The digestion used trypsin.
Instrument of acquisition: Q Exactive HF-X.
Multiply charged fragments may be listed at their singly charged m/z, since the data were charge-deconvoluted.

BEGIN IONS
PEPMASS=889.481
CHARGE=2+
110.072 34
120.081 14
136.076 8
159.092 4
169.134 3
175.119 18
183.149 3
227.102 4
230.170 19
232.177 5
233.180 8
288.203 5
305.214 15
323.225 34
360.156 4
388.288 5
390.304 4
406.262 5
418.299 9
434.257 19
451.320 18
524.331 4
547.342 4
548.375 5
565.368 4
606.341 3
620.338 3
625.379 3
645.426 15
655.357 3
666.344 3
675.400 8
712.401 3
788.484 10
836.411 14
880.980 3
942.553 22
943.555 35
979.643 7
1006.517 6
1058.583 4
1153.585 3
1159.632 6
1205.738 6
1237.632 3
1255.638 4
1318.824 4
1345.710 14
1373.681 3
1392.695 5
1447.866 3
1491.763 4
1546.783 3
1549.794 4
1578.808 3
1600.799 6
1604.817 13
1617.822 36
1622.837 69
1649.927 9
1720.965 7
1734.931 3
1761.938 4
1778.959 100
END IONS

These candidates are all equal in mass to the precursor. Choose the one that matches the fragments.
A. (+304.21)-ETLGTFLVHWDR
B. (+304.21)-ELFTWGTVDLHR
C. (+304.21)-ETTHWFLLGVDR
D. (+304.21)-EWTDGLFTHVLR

Option D. Matched fragment ions of the b and y series: 2 for A, 3 for B, 2 for C and 10 for D.

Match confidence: 99%
Fragment matches:
y(1): 175.119
y(2): 288.203
y(4): 524.331
y(5): 625.379
y(8): 942.553
b(1): 434.257
b(2): 620.338
b(4): 836.411
b(6): 1006.517
b(7): 1153.585
b(9)-H2O: 1373.681
a(1): 406.262
Imm-H: 110.072
Imm-F: 120.081
Imm-W: 159.092
whole tag: 305.214